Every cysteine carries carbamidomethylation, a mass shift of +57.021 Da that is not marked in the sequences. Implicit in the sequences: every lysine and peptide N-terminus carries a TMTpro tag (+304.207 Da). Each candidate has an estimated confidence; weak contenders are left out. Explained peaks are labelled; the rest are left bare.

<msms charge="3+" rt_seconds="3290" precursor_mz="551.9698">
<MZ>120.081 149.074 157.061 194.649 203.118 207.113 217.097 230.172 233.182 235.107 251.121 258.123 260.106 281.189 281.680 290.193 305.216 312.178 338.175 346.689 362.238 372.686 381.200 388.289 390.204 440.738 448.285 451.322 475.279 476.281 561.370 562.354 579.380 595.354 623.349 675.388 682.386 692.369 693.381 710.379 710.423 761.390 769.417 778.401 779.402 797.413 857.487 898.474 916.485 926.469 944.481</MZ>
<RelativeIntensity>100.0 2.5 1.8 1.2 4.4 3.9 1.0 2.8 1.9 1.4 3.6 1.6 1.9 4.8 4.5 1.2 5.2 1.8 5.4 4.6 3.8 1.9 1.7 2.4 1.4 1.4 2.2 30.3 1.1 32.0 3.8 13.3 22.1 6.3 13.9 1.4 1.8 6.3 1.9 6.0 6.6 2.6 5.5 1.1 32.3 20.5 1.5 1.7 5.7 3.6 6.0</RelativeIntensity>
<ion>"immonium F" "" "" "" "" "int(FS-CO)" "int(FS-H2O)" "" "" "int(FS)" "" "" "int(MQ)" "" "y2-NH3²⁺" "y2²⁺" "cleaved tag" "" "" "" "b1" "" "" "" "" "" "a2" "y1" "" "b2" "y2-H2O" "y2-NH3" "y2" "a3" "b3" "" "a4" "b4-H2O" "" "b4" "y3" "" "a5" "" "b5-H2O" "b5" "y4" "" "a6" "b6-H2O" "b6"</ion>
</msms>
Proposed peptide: GNFSSFMQK (99%)
PTMs: only the fixed ones
Formula: C62[13C]14H118N14[15N]4O20S
Protein: Glutamine--fructose-6-phosphate aminotransferase [isomerizing] 1 (GFPT1, Q06210)
Location: 337-345
Observed mass: 1652.888 Da

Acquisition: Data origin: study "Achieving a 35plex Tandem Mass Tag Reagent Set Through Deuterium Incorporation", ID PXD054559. organism=Homo sapiens. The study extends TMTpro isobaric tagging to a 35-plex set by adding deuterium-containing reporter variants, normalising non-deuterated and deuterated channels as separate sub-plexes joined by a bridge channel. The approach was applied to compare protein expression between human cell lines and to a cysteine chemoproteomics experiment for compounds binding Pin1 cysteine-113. Sample conditions: material: cells. For digestion, trypsin was used. Ion dissociation was performed by HCD.